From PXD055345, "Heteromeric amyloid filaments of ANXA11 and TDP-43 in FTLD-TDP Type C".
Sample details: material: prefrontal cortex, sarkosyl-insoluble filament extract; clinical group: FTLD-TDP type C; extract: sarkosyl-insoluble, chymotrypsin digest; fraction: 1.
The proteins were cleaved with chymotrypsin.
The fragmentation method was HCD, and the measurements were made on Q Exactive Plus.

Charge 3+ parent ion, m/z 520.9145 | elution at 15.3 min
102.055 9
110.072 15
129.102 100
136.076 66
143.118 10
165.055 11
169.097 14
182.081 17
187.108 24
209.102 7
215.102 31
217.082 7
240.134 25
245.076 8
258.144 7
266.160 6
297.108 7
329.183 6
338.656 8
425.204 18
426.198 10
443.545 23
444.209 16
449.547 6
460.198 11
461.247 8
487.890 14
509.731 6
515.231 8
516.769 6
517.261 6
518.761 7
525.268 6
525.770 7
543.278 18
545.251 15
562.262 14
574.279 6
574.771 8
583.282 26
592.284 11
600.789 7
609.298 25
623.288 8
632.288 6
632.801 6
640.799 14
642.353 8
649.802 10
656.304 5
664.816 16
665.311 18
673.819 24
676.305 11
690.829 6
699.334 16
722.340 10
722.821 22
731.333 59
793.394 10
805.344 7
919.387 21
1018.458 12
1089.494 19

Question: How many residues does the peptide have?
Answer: 13 residues in total.

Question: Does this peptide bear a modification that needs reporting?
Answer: Negative.

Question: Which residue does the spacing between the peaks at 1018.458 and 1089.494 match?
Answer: They sit 71.036 apart, and that matches alanine (A) (residue mass 71.037).

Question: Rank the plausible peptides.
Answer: VDEKAVNENHKDY (confidence 0.99)

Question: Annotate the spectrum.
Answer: 182.08 y1, 297.11 y2, 425.20 y3, 562.26 y4, 676.31 y5, 338.66 y5++, 805.34 y6, 919.39 y7, 460.20 y7++, 1018.46 y8, 509.73 y8++, 1089.49 y9, 545.25 y9++, 609.30 y10++, 673.82 y11++, 449.55 y11+++, 731.33 y12++, 487.89 y12+++, 215.10 b2, 543.28 b5, 600.79 y10-NH3++, 664.82 y11-H2O++, 665.31 y11-NH3++, 722.82 y12-NH3++, 525.27 b5-H2O, 187.11 a2, 217.08 internal DE-CO, 240.13 internal EK-H2O, 245.08 internal DE, 258.14 internal EK, 266.16 internal HK, 329.18 internal EKA, 444.21 internal DEKA, 102.06 imm. E, 110.07 imm. H, 136.08 imm. Y